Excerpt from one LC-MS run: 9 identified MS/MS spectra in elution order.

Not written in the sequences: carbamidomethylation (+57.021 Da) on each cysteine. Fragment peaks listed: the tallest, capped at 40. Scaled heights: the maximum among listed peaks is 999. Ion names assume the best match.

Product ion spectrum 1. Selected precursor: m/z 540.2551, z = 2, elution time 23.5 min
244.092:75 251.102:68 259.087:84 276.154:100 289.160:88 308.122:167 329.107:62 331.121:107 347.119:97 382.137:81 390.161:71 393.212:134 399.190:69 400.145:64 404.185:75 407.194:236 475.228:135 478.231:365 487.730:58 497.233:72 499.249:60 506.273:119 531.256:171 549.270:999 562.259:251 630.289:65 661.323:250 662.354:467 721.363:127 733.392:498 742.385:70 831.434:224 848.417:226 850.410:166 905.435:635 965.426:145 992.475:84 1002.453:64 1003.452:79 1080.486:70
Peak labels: 276.154 y2 +EK | 407.194 y3 +M | 478.231 y4 +A | 549.270 y5 +A | 662.354 y6 +I | 733.392 y7 +A | 848.417 y8 +D | 905.435 y9 +G | 992.475 y10 +S | 347.119 b4 | 487.730 y10-H2O(2+) | 329.107 b4-H2O | 400.145 b5-H2O | 531.256 prec-H2O(2+) | 244.092 internal-GDA
Top hit: SSGDAIAAMEK, probability 99%

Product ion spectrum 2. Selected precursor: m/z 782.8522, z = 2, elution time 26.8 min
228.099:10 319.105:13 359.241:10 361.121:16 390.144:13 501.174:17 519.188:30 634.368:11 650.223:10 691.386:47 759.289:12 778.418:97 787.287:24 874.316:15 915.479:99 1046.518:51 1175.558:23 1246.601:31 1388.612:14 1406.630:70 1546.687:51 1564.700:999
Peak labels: 359.241 y3 +ALR | 634.368 y5 +FQ | 691.386 y6 +G | 778.418 y7 +S | 915.479 y8 +H | 1046.518 y9 +M | 1175.558 y10 +E | 1246.601 y11 +A | 1406.630 y12 +C | 319.105 b3 +SAC | 390.144 b4 +A | 519.188 b5 +E | 650.223 b6 +M | 787.287 b7 +H | 874.316 b8 +S | 1388.612 y12-H2O | 501.174 b5-H2O | 759.289 a7 | 1564.700 prec
Top hit: SACAEMHSGFQALR, probability 99%

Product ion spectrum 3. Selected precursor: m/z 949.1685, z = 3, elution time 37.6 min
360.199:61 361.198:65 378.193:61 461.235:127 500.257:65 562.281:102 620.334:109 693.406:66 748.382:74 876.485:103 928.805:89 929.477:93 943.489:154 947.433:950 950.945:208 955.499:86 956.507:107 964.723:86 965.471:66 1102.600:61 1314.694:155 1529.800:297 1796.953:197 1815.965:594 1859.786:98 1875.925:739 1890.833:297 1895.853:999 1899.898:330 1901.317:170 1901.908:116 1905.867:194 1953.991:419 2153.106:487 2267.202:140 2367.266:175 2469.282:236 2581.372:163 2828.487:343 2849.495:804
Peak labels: 461.235 y4 | 748.382 y7 +SLS | 1102.600 y10 +LQL | 620.334 y11(2+) +H | 1815.965 y17 | 2153.106 y20 +TVH | 2367.266 y22 +TL | 2581.372 y24 +LT | 1314.694 b24(2+) | 562.281 b5-H2O | 943.489 prec-NH3(3+)
Top hit: YTLTTLTVHEGVPGHHLQLSLSNEAK, probability 90%

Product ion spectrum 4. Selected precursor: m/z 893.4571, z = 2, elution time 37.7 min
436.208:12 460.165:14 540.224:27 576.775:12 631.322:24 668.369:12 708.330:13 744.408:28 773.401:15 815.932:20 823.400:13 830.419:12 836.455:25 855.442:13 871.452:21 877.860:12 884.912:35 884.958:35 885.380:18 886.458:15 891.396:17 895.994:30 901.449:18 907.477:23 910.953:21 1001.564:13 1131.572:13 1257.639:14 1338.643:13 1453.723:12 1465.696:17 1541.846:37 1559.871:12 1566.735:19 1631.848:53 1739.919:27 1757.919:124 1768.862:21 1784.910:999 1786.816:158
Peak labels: 631.322 y5 | 744.408 y6 +L | 1001.564 y8 +EK | 1541.846 y13 | 540.224 b5-NH3 | 1465.696 b13-NH3 | 884.958 prec-NH3(2+)
Top hit: DEIQALDEKLPVMER, probability 90%

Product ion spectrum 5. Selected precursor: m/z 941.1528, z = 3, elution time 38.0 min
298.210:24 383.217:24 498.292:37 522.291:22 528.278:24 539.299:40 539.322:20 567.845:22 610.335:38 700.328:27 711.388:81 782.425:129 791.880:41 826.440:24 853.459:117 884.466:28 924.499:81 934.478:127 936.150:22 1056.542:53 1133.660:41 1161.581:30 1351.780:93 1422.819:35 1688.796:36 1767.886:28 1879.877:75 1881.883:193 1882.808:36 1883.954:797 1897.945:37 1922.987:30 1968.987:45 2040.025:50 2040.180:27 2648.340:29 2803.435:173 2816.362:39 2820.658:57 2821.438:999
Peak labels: 383.217 y3 +AHR | 539.299 y5 +GV | 610.335 y6 +A | 711.388 y7 +T | 782.425 y8 +A | 853.459 y9 +A | 924.499 y10 +A | 528.278 y11(2+) +M | 700.328 y14(2+) +NDD | 1688.796 y17 +FAA | 298.210 b3 +LLA | 498.292 b5 +AE | 1133.660 b11 | 1351.780 b13 +FA | 1422.819 b14 +A | 826.440 b16(2+) +ND | 1897.945 b18 +DM | 1968.987 b19 +A | 2040.025 b20 +A | 1161.581 b24-H2O(2+) | 2821.438 prec
Top hit: LLAAEPRPTAIFAANDDMAAATAGVAHR, probability 99%

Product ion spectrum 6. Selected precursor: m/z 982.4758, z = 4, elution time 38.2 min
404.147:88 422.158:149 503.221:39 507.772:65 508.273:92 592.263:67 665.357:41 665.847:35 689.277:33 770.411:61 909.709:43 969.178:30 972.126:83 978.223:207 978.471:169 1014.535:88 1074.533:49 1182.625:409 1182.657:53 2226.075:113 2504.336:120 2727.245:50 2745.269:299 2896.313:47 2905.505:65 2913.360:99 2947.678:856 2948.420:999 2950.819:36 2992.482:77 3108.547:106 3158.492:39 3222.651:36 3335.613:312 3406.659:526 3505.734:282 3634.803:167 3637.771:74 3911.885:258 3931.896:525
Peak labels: 770.411 y7 | 1014.535 y9 +PF | 507.772 y9(2+) | 1182.625 y11 +PA | 665.357 y12(2+) +F | 2905.505 y27 | 2992.482 y28 +S | 3335.613 y31 +DID | 3406.659 y32 +A | 3505.734 y33 +V | 3634.803 y34 +E | 422.158 b3 +EYE | 592.263 b5 +VA | 2745.269 b25 | 2913.360 b27 +PA | 1074.533 y20-NH3(2+) | 404.147 b3-H2O | 503.221 b4-H2O | 689.277 b6-H2O | 2727.245 b25-H2O | 2896.313 b27-NH3 | 978.223 prec-NH3(4+) | 978.471 prec-NH3(4+) 13C
Top hit: EYEVADIDSETGDPIKRPATSADHFPAPFPNEIAAR, probability 90%

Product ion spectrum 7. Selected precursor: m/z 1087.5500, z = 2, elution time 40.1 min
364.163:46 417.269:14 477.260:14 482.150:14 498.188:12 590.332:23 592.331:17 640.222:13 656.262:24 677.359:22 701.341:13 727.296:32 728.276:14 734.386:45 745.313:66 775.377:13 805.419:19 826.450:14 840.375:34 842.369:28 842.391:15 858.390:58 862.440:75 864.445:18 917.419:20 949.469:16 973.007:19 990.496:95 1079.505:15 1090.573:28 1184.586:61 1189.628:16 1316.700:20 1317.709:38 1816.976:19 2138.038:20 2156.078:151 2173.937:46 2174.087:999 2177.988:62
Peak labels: 364.163 y3 +GCK | 590.332 y5 +LI | 677.359 y6 +S | 734.386 y7 +G | 805.419 y8 +A | 862.440 y9 +G | 990.496 y11 +GA | 1316.700 y15 | 1816.976 y21 | 973.007 y22(2+) +Q | 745.313 b8 | 858.390 b9 +I | 1184.586 b13 | 498.188 b5-H2O | 656.262 b7-H2O | 727.296 b8-H2O | 728.276 b8-NH3 | 840.375 b9-H2O | 2174.087 prec
Top hit: NDQGTGTAIGAVVGAGAGSLIGCK, probability 90%

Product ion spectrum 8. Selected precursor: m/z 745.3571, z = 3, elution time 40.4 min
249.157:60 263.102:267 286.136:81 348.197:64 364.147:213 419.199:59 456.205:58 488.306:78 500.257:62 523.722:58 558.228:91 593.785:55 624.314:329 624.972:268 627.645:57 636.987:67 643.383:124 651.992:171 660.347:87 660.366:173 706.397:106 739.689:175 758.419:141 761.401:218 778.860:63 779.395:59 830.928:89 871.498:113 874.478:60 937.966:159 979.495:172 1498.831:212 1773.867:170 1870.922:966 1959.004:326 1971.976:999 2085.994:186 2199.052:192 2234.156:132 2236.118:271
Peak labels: 643.383 y6 | 758.419 y7 +D | 871.498 y8 +I | 706.397 y12(2+) | 1498.831 y13 +S | 1773.867 y15 +DC | 1870.922 y16 +P | 624.314 y16(3+) | 1971.976 y17 +T | 263.102 b2 +FD | 364.147 b3 +T | 558.228 b5-H2O | 739.689 prec-NH3(3+)
Top hit: FDTPDCSTRPWIDGLNALR, probability 90%

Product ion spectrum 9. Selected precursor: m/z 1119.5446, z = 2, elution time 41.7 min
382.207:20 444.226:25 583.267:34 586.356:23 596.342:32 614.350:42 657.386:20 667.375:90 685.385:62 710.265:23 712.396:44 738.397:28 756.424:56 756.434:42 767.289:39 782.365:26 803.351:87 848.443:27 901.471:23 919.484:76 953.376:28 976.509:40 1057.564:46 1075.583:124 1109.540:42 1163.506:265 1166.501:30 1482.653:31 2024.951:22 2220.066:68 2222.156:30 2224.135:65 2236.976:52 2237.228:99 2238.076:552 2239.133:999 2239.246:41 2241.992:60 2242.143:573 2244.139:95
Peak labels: 710.265 y5 | 767.289 y6 +G | 953.376 y7 +W | 1163.506 y9 +PL | 1482.653 y12 +YGV | 614.350 b6 | 685.385 b7 +A | 756.424 b8 +A | 919.484 b9 +Y | 976.509 b10 +G | 1075.583 b11 +V | 596.342 b6-H2O | 667.375 b7-H2O | 901.471 b9-H2O | 1057.564 b11-H2O | 586.356 a6 | 2238.076 prec
Top hit: LTQTGLAAYGVPLWGNCCTR, probability 90%

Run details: The sample derives from Caulobacter vibrioides NA1000. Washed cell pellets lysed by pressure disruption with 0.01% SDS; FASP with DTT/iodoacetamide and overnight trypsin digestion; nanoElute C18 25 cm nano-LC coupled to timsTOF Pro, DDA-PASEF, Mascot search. Sample details: strain: NA1000; material: whole cells. The digestion used trypsin. Instrument = timsTOF Pro.